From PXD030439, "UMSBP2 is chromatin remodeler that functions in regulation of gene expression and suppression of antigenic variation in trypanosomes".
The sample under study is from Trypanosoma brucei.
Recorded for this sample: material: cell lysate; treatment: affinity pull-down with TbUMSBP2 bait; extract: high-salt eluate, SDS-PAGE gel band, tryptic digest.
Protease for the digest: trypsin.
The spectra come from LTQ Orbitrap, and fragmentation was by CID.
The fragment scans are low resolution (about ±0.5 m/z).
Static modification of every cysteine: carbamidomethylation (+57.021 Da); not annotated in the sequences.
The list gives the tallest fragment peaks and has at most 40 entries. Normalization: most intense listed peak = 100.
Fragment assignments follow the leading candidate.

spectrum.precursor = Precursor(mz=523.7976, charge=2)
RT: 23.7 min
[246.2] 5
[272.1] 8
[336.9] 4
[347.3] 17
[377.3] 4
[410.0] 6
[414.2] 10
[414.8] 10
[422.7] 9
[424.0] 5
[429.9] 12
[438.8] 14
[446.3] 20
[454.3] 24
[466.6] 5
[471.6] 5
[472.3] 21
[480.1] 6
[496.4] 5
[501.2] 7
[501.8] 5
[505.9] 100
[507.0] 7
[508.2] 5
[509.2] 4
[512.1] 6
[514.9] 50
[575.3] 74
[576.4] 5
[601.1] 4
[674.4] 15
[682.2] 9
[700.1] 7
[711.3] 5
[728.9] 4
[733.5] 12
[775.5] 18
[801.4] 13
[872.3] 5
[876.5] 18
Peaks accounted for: 246.2 = y2 +AR; 347.3 = y3 +T; 446.3 = y4 +V; 575.3 = y5 +E; 674.4 = y6 +V; 775.5 = y7 +T; 876.5 = y8 +T; 438.8 = y8²⁺; 272.1 = b3 +GIT; 472.3 = b5 +TV; 801.4 = b8 +EVT; 429.9 = y8-H2O²⁺; 454.3 = b5-H2O; 514.9 = prec-H2O²⁺; 576.4 = y5 13C
Top hit: GITTVEVTAR
Probability correct: 99%
Competing matches: none close
Molecular formula: C44H79N13O16
Theoretical neutral mass: 1045.5768 Da
Matched intensity: 56%
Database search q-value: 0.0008
Stretches of unproven order: G1-I2, A9-R10